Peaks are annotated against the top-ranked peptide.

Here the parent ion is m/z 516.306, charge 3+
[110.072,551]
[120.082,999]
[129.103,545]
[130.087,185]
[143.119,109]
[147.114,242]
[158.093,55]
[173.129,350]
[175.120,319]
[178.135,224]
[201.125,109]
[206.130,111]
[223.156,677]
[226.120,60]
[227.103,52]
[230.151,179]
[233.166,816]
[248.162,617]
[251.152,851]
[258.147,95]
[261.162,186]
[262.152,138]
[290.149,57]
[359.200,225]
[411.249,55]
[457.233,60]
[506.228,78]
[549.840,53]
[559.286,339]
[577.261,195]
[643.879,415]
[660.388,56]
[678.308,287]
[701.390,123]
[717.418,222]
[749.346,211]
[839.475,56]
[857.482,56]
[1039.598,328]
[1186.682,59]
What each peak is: 120.082 [immonium F], 233.166 [a2], 248.162 [y2], 129.103 [y1-H2O], 643.879 [y11^2], 147.114 [y1], 359.200 [y3-H2O], 717.418 [y12^2], 261.162 [b2], 130.087 [y1-NH3], 230.151 [y2-H2O], 701.390 [y6], 226.120 [internal-PQ], 857.482 [y7], 839.475 [y7-H2O], 549.840 [y9^2]
Peptide matches:
#1 IFSTLKRPQVETK 99%
Mods: none; Formula: C70H119N19O20; Intensity explained: 48%; Cleavages seen: 7 of 12; From protein: Raftlin-2 (RFTN2, Q52LD8); Taxon: Homo sapiens; Order taken from the database: S3-T4, L5-K6, P8-E11

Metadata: The biological material was derived from Homo sapiens. Digestion: trypsin. Fragmentation = HCD.